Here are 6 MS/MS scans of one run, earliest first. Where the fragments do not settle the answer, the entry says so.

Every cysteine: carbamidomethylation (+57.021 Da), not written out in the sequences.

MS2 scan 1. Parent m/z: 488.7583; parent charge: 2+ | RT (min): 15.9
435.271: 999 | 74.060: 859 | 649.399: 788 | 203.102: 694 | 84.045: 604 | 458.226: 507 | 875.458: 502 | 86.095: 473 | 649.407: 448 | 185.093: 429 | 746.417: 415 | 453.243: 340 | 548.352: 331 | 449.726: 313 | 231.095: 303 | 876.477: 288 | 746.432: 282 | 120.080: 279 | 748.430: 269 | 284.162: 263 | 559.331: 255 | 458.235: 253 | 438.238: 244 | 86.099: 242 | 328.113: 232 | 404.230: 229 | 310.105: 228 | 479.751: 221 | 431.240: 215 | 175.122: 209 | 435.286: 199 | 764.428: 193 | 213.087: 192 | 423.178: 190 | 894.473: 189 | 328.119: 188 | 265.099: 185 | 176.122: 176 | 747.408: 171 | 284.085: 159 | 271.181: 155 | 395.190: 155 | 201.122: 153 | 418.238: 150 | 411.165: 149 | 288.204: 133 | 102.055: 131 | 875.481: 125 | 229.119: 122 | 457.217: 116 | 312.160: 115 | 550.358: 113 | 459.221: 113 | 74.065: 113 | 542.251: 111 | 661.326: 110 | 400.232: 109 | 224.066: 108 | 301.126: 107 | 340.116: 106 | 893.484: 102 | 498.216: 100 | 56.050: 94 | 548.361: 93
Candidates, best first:
1. TE(-h2o)DTIFLR [35%]
2. T(-h2o)EDTIFLR [30%]
3. TED(-h2o)TIFLR [25%]
Observed mass: 975.502 Da
What each peak is, assuming the first: a1 at 74.060; immonium L/I at 86.095; immonium F at 120.080; y1 at 175.122; a2 at 185.093; b2 at 213.087; y2-NH3 at 271.181; y2 at 288.204; b3-H2O at 310.105; b3 at 328.113; y3-NH3 at 418.238; y3 at 435.271; y7^2 at 438.238; p-H2O^2 at 479.751; b5 at 542.251; y4 at 548.352; y5 at 649.407; y6-H2O at 746.417; y6-NH3 at 747.408; y6 at 764.428; y7 at 875.458

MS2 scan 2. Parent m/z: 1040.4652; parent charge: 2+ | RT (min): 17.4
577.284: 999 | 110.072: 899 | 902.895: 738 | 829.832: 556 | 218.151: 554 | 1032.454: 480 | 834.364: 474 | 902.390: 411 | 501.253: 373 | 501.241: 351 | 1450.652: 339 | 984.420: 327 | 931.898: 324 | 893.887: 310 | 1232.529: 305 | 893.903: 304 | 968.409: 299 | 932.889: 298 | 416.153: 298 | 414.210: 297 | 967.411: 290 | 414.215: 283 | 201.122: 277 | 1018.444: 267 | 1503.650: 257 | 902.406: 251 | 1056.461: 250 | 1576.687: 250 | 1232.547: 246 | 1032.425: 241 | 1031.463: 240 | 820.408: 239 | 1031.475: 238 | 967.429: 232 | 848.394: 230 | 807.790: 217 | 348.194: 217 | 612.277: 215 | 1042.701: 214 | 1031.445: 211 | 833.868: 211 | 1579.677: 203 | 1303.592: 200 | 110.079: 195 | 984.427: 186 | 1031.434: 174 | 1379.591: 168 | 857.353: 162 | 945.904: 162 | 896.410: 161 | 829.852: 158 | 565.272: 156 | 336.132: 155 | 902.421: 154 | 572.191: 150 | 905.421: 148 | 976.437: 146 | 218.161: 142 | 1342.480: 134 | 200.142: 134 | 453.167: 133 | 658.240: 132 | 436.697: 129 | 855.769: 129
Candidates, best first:
1. LYHSEAFTVNFGDTEEAK plus a sodium ion in place of a proton (+21.982 Da), site not determined [90%]
Observed mass: 2078.916 Da
What each peak is: immonium H at 110.072; y2-NH3 at 201.122; y2 at 218.151; internal-FTV at 348.194; b3 at 414.215; b4 at 501.241; y5 at 577.284; b5-H2O at 612.277; y15^2 at 833.868; b7 at 848.394; y16-NH3^2 at 893.887; y16^2 at 902.390; y16^2 M+1 at 902.895; b16^2 at 931.898; b17^2 at 967.411; p-H2O^2 at 1031.463; y9 at 1032.425; y11 at 1232.547; y12 at 1379.591; y13 at 1450.652; b13 at 1503.650; y14 at 1579.677

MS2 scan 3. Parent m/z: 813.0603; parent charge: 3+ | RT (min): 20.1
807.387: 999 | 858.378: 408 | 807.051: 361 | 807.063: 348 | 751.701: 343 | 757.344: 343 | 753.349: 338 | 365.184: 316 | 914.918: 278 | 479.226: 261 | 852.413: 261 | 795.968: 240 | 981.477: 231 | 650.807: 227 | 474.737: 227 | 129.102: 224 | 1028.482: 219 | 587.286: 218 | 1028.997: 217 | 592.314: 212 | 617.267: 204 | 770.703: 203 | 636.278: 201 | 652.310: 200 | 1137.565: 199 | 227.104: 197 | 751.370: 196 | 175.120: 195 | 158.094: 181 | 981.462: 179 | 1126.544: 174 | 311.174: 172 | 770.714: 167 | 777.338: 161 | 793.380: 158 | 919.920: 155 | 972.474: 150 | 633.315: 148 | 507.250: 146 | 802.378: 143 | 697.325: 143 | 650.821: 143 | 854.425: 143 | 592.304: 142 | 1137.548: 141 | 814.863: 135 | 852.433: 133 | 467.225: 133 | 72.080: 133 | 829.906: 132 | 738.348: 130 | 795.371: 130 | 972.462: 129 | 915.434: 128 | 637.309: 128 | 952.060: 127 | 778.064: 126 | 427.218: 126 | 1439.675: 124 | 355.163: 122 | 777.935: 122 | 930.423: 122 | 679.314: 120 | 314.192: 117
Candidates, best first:
1. QGPVNLLSDPEQGVEVTGQYER, carrying a sodium ion in place of a proton (+21.982 Da) at an undetermined site [90%]
Observed mass: 2436.159 Da
What each peak is: immonium V at 72.080; a2 at 158.094; y1 at 175.120; b4-NH3 at 365.184; y3 at 467.225; b5-NH3 at 479.226; b6-NH3 at 592.304; y11^2 at 633.315; y5 at 652.310; y6 at 753.349; y13^2 at 757.344; p-H2O^3 at 807.051; p-NH3^3 at 807.387; y14^2 at 814.863; y7 at 852.413; y15^2 at 858.378; y16^2 at 914.918; y8 at 981.462; y18^2 at 1028.482; y20^2 at 1126.544; y10 at 1137.548; b14-NH3 at 1439.675

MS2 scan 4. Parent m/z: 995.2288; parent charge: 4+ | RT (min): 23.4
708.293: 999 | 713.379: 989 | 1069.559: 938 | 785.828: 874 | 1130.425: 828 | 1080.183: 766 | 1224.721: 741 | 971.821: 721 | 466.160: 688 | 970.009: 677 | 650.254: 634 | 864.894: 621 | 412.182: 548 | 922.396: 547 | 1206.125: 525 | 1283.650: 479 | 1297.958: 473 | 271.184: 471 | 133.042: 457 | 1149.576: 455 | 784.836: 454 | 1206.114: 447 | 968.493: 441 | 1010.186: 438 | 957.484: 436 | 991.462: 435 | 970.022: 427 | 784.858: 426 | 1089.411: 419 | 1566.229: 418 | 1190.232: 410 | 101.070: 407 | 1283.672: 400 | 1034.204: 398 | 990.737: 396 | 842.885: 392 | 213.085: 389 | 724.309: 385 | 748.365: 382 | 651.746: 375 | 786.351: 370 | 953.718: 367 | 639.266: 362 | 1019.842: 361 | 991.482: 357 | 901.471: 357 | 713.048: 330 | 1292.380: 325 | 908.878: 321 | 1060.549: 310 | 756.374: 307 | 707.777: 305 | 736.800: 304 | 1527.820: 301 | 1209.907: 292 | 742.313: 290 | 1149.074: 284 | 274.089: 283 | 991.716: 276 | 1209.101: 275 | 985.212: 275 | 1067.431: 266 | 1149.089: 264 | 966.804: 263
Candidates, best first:
1. APDAGGCLHADPDLGVLCPTGCQLQEALLQQERPIR and a sodium ion in place of a proton (+21.982 Da), position not fixed by the fragments [40%]
Observed mass: 3976.886 Da
What each peak is: immonium Q at 101.070; immonium C(cam) at 133.042; y4^2 at 271.184; b5 at 412.182; b13^2 at 650.254; y18^3 at 713.048; b8-H2O at 724.309; b8 at 742.313; b16^2 at 784.836; y16^2 at 970.009; p-H2O^4 at 990.737; y26^3 at 1010.186; y18-NH3^2 at 1060.549; y19^2 at 1149.074; y19^2 M+1 at 1149.576; y22^2 at 1283.672

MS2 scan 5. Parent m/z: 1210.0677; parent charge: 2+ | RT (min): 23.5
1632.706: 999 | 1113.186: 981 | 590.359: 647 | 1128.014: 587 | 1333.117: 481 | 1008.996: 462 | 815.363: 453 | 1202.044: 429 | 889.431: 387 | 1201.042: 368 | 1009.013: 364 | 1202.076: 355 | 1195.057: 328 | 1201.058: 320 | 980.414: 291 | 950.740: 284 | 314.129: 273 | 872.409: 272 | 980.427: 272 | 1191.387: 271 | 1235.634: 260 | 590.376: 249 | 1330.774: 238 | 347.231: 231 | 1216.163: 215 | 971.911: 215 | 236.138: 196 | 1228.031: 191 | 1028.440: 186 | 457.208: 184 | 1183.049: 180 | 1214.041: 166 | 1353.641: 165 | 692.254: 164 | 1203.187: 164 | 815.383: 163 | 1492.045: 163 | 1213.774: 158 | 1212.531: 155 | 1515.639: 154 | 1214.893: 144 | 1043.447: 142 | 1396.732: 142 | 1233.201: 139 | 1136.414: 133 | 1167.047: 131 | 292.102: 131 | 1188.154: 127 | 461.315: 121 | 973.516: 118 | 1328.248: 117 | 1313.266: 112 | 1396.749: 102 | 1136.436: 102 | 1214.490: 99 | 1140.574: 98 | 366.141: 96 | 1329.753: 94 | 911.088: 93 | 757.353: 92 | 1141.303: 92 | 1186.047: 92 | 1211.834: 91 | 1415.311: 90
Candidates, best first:
1. ETTFNSLLCPSGGEVSEELSLK plus a sodium ion in place of a proton (+21.982 Da), site not determined [40%]
Observed mass: 2418.121 Da
What each peak is: b3-H2O at 314.129; y3 at 347.231; y14^2 at 757.353; b8-NH3 at 889.431; p-H2O^2 at 1201.058; y13 at 1353.641; b14 at 1515.639

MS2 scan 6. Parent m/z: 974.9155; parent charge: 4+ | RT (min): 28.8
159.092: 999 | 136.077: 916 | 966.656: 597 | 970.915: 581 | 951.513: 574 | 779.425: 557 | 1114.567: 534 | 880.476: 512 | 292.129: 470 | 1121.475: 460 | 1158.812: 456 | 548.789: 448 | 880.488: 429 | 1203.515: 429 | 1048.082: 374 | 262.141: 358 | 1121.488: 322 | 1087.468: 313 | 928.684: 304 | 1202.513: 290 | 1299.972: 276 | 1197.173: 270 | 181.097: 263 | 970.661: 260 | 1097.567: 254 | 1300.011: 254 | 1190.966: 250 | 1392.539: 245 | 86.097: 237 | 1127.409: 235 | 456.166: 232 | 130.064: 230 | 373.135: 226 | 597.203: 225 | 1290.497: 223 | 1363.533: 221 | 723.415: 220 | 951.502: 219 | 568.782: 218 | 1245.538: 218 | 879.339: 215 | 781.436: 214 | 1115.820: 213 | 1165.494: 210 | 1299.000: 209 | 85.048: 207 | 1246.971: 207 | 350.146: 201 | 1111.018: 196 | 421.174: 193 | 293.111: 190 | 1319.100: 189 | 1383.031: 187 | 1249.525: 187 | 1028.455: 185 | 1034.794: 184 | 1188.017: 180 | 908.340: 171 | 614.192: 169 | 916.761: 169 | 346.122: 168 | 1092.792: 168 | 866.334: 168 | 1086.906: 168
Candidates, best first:
1. YQEDTCYGDAGSAFAVHDLEEDTWYATGILSFDK with a sodium ion in place of a proton (+21.982 Da) (unlocalised) [40%]
Observed mass: 3895.633 Da
What each peak is: immonium L/I at 86.097; immonium Y at 136.077; immonium W at 159.092; y2 at 262.141; b2 at 292.129; internal-EDT at 346.122; internal-WY at 350.146; internal-QED at 373.135; b3 at 421.174; y10-H2O^2 at 548.789; y7 at 779.425; y8 at 880.476; y9 at 951.513; p-NH3^4 at 970.661; p-NH3^4 M+1 at 970.915; y29^3 at 1087.468; y10-NH3 at 1097.567; y10 at 1114.567; b21^2 at 1190.966; y32^3 at 1202.513; b23-NH3^2 at 1290.497; b23^2 at 1299.000; y23^2 at 1319.100; b24-H2O^2 at 1383.031

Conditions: Sample species: Homo sapiens. Serum from liver transplant recipients with normal or impaired kidney function after transplantation, plus one patient whose kidney function recovered, was profiled by untargeted metabolomics and proteomics at 2 and 5 weeks post-transplant. The runs deposited here are repeated iterative MS/MS acquisitions of a pooled, albumin and immunoglobulin depleted serum digest used for peptide identification. Recorded for this sample: run type: pooled QC; method: iterative MS/MS, 8 µl injection, HSA/immunoglobulin depleted. Proteins were digested with trypsin. MS/MS fragmentation: CID.